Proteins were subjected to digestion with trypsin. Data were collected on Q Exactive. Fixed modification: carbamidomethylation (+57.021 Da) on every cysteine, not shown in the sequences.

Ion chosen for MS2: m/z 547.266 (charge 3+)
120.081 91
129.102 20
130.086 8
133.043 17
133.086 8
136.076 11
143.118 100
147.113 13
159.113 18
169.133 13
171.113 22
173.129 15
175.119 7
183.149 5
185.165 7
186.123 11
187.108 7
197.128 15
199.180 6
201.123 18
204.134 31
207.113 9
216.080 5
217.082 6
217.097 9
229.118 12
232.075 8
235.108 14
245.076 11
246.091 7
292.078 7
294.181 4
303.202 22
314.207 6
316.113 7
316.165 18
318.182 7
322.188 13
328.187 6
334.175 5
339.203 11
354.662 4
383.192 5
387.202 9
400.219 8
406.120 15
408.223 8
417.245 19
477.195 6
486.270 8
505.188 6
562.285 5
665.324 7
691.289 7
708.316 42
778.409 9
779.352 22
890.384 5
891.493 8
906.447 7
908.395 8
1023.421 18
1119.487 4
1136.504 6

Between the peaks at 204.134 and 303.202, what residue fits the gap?
For a gap of 99.068, the match is valine (V), with residue mass 99.068.

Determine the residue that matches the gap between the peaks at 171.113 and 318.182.
The two peaks differ by 147.069; this matches phenylalanine (F), residue mass 147.068.

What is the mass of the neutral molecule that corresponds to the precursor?
The value is 1638.776 Da, the product of (m/z − 1.00728) and 3.

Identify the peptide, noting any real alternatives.
GIFSVLDEACMNVGK - 99%

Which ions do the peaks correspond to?
mz,ion
120.081,Imm-F
129.102,y1-H2O
130.086,y1-NH3
133.043,Imm-C(cam)
143.118,a2
147.113,y1
171.113,b2
186.123,y2-H2O
187.108,y2-NH3
201.123,internal-LD-CO
204.134,y2
207.113,internal-FS-CO
217.082,internal-DE-CO
217.097,internal-FS-H2O
229.118,internal-LD
232.075,internal-AC
235.108,internal-FS
245.076,internal-DE
246.091,internal-MN
292.078,internal-CM
303.202,y3
316.113,internal-DEA
316.165,internal-FSV-H2O
318.182,b3
328.187,internal-VLD
334.175,internal-FSV
354.662,y6²⁺
387.202,b4-H2O
400.219,y4-NH3
406.120,internal-CMN
417.245,y4
486.270,b5-H2O
505.188,internal-CMNV
691.289,y6-NH3
708.316,y6
779.352,y7
890.384,y8-H2O
908.395,y8
1023.421,y9
1119.487,y10-NH3
1136.504,y10

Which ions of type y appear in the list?
y1, y2, y3, y4, y6, y7, y8, y9 and y10.